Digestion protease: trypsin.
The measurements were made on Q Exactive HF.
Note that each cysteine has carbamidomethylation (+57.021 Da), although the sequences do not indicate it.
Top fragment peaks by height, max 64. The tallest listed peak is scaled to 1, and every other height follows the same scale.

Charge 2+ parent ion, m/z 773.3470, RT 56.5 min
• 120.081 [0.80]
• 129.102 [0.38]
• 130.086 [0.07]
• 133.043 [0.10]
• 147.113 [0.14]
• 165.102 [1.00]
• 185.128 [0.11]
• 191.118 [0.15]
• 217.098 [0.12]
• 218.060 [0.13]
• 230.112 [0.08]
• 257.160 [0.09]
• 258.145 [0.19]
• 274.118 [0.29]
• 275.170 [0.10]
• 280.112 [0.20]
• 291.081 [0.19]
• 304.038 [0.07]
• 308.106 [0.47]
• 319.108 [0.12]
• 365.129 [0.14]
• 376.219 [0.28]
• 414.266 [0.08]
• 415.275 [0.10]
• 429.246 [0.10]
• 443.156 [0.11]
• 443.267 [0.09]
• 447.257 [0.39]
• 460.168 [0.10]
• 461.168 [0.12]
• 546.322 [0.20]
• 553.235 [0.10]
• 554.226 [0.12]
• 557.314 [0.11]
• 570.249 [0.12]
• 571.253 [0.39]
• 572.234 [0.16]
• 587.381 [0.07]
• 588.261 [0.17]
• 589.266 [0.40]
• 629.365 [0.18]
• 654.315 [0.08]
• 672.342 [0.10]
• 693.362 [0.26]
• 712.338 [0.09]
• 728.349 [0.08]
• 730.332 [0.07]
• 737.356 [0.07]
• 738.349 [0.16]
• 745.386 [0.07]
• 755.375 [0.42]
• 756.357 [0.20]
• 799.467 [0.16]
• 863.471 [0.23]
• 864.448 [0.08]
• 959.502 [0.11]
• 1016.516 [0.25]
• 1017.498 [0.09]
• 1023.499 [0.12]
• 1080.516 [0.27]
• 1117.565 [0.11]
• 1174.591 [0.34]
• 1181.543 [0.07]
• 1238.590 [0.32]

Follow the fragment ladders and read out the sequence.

The 2+ precursor at m/z 773.3470 corresponds to a neutral mass of 1544.679 Da.

In the y series, reading runs from the C-terminus and begins at water plus a proton (19.018):
y1 147.113: +128.095 = K
y2 275.170: +128.057 = Q
y3 376.219: +101.049 = T
y4 447.257: +71.038 = A
y5 546.322: +99.065 = V
y6 693.362: +147.040 = M(+15.99)
y8 863.471: +170.109 = perhaps A + V, or G + L/I (order unknown)
y9 1023.499: +160.028 = C(+57.02)
y10 1080.516: +57.017 = G
y12 1238.590: +158.074 = perhaps A + S, or G + T (order unknown)
MH+ minus the last y ion: 307.10 = perhaps C(+57.02) + F (order unknown)

b-ion series, N-terminus onward, starting at 1.007 (a proton):
b2 308.106: +307.099 = perhaps C(+57.02) + F (order unknown)
b3 365.129: +57.023 = G

Between the cleavages of b 365.129 and y 1080.516, by the precursor mass: 101.05 = T

Partial sequence: [307.099]GTGC[170.109]M(+15.99)VATQK.

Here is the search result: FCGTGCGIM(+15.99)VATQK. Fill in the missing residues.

FC(+57.02) weighs 307.099, for the gap of 307.099.
GI weighs 170.106, for the gap of 170.109.
Calculated mass 1544.679 Da; observed 1544.679 Da.

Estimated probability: 99%
Fragment ions:
imm. F 120.081
y1-H2O 129.102
y1-NH3 130.086
imm. C(cam) 133.043
y1 147.113
y2-H2O 257.160
y2-NH3 258.145
y2 275.170
a2 280.112
b2 308.106
internal-CGT 319.108
b3 365.129
y3 376.219
y4-H2O 429.246
y4 447.257
y5 546.322
y6-CH4SO 629.365
y6 693.362
y8-CH4SO 799.467
y8 863.471
y9-CH4SO 959.502
y10-CH4SO 1016.516
y9 1023.499
y10 1080.516
y11-CH4SO 1117.565
y12-CH4SO 1174.591
y12 1238.590